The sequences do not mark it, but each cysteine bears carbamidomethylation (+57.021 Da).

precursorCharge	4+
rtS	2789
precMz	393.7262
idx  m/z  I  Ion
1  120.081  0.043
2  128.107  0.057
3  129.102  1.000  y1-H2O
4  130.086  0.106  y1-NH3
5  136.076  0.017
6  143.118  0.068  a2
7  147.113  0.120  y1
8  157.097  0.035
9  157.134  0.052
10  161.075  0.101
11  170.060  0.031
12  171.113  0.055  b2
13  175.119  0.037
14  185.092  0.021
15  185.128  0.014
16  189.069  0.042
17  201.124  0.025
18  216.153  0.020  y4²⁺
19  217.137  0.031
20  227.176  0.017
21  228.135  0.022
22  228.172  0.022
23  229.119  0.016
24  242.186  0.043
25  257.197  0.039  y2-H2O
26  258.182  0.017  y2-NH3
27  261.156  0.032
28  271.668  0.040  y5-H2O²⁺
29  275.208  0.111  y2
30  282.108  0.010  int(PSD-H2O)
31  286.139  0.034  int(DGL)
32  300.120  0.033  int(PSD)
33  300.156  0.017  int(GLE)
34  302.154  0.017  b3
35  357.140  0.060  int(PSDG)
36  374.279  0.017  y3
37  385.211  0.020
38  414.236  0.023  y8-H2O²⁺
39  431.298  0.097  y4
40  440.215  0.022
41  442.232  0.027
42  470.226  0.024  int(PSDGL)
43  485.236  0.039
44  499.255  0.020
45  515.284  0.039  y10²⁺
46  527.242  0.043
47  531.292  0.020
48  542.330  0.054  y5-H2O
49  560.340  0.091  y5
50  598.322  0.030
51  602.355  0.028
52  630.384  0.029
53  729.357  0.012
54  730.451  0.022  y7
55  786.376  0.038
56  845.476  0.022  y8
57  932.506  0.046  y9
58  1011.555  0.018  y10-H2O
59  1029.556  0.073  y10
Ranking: {"LGMLKPSDGLEGVKK": "99%"}
Mods: none
Calculated mass: 1570.8753 Da
Error: +0.3 ppm
Backbone bonds with an ion: 11 of 14
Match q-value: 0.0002
Protein: Hydro-lyase, tartrate/fumarate family, alpha subunit (TDE_1520, Q73MI8)
Residues: 156-170
Residues whose order the peaks leave open: L1-G2, L4-K5, G9-L10

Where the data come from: organism=Treponema denticola ATCC 35405. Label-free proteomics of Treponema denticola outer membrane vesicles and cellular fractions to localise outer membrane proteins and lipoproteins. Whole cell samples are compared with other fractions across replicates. Sample details: strain: ATCC 35405. Cleavage enzyme: trypsin. MS/MS acquired on Q Exactive.